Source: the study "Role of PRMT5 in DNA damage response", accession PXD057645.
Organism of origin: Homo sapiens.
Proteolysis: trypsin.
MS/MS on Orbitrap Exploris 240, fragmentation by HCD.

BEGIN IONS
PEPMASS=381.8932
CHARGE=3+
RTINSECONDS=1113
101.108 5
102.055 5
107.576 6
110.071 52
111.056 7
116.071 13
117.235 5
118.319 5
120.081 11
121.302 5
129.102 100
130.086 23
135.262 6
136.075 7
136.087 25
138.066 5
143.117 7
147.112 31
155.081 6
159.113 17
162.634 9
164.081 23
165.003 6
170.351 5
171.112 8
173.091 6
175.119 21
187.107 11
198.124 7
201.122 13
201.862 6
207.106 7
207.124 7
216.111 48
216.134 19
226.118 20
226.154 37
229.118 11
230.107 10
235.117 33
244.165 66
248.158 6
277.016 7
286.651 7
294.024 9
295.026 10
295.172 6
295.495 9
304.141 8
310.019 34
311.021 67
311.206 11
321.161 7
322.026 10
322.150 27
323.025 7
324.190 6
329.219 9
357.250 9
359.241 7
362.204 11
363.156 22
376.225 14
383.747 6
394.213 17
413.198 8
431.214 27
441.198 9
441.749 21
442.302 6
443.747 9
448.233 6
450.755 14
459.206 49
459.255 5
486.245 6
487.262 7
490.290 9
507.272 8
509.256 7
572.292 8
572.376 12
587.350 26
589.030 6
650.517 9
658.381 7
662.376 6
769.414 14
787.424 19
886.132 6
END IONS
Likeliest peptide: (+26.02)-HASHISKLPK
Probability correct: 80%
Precursor neutral mass: 1142.658 Da
Labelled peaks:
Imm-K 101.11
Imm-H 110.07
y1-H2O 129.10
y1-NH3 130.09
a1 136.09
y1 147.11
b1 164.08
a2 207.12
y2-H2O 226.15
b4++ 230.11
b2 235.12
y2 244.17
b5++ 286.65
b3-H2O 304.14
ISK-H2O internal 311.21
b6-H2O++ 321.16
b3 322.15
ISK internal 329.22
y3 357.25
b7++ 394.21
a4 431.21
b4-H2O 441.20
b8-H2O++ 441.75
ISKL internal 442.30
b8++ 450.76
b4 459.21
b5 572.29
y5 572.38
b7-H2O 769.41
b7 787.42